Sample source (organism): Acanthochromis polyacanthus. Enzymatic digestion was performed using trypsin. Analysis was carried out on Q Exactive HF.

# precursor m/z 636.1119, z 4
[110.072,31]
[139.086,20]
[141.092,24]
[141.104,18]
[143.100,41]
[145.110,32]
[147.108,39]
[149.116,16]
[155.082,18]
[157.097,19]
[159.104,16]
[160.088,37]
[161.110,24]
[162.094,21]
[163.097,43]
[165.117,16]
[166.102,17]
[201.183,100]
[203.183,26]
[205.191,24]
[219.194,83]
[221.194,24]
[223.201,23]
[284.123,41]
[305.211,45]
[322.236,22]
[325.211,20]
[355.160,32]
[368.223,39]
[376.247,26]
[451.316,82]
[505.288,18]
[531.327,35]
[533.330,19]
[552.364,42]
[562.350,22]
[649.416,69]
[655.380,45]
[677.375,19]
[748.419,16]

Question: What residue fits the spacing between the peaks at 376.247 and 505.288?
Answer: Spacing 129.041 -> glutamate (E), residue mass 129.043.

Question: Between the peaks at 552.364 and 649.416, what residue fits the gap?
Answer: A gap of 97.052 fits proline (P), residue mass 97.053.

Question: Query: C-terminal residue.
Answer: Lysine, K.

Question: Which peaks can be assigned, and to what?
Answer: {"284.123": "int PGE", "305.211": "cleaved tag", "325.211": "y3^2", "355.160": "int PGEA", "376.247": "b1", "451.316": "y1", "505.288": "b2", "552.364": "y2", "649.416": "y3", "655.380": "b7^2", "677.375": "b4"}

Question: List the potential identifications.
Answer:
1. (+304.21)-AETAAEK(+304.21)PGEAAASPTK(+304.21) (firm, 99%)

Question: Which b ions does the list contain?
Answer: b1, b2, b4 and b7.

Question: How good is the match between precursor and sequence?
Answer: m/z (calc) = 636.1126; error = -1.1 ppm.

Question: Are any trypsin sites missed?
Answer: Missed sites: 0.